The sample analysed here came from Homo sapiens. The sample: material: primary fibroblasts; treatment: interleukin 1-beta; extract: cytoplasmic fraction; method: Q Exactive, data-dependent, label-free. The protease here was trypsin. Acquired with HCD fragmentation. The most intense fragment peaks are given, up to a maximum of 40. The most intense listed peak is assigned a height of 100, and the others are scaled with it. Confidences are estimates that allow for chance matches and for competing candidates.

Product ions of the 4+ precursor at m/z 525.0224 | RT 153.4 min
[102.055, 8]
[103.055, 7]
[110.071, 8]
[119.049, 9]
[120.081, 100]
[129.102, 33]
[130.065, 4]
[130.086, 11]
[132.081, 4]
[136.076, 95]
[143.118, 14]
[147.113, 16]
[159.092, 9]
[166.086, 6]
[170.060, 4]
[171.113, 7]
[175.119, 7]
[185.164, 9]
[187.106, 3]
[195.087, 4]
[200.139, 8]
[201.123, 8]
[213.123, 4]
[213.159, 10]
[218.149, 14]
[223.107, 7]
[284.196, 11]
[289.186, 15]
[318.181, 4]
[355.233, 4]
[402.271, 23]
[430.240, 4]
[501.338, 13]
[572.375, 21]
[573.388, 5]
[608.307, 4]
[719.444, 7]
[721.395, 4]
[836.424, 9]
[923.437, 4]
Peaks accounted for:
y1 +K 147.113
y2 +A 218.149
y3 +A 289.186
y4 +L 402.271
y5 +V 501.338
y6 +A 572.375
y7 +F 719.444
b2 +GH 195.087
b7 721.395
b8 +D 836.424
y1-H2O 129.102
y1-NH3 130.086
y2-H2O 200.139
y2-NH3 201.123
int(AV-CO) 143.118
int(AV) 171.113
int(VL-CO) 185.164
int(VL) 213.159
int(AVL) 284.196
int(FAV) 318.181
int(AVLA) 355.233
Imm-E 102.055
Imm-H 110.071
Imm-F 120.081
Imm-Y 136.076
Candidate sequences: {"GHDKAVLDSYEYFAVLAAK": 0.99}
Modified residues: none
Elemental formula: C97H145N23O29
Precursor mass error: +1.3 ppm
Matched intensity: 85%
Cleavages seen: 10 of 18
Protein's organism: Homo sapiens
Precursor neutral mass: 2096.060 Da
Order taken from the database: G1-H2, D3-L7, S9-Y12